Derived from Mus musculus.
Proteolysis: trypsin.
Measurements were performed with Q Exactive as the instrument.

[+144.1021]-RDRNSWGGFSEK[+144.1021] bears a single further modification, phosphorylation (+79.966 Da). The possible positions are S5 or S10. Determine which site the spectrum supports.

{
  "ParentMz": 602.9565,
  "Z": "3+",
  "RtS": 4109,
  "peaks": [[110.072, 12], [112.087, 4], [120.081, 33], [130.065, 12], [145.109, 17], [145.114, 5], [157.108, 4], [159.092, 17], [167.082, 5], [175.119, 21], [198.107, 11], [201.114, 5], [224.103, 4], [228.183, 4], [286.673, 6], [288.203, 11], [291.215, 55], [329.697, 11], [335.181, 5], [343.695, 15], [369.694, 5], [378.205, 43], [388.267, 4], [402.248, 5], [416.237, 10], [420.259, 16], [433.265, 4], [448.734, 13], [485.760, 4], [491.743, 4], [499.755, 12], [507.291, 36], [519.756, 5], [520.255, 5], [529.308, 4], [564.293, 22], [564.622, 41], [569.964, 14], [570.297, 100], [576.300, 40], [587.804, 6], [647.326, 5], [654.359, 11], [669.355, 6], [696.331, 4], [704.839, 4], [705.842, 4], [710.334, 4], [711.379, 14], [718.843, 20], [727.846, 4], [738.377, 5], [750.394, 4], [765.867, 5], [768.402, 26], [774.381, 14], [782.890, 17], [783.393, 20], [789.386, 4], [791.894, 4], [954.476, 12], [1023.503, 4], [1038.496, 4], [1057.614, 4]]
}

The modification is on S5: [+144.1021]-RDRNS[+79.9663]WGGFSEK[+144.1021]. The fragment evidence, y3 at 507.291, y5 at 711.379 and y6 at 768.402, agrees with S5 but not with S10.

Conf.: 99%
Peak annotations:
- immonium R-NH3, 112.087
- immonium F, 120.081
- whole tag, 145.109
- immonium W, 159.092
- b3^2+, 286.673
- y1, 291.215
- b4-NH3^2+, 335.181
- b4^2+, 343.695
- b5-H3PO4^2+, 378.205
- y2-H2O, 402.248
- b2, 416.237
- y2, 420.259
- b7-H3PO4^2+, 499.755
- y3, 507.291
- prec-H3PO4^3+, 570.297
- y10-H3PO4^2+, 647.326
- y4, 654.359
- b4-NH3, 669.355
- y11-H3PO4^2+, 704.839
- y5, 711.379
- y6-H2O, 750.394
- y6, 768.402
- y7, 954.476
- y8-H3PO4, 1023.503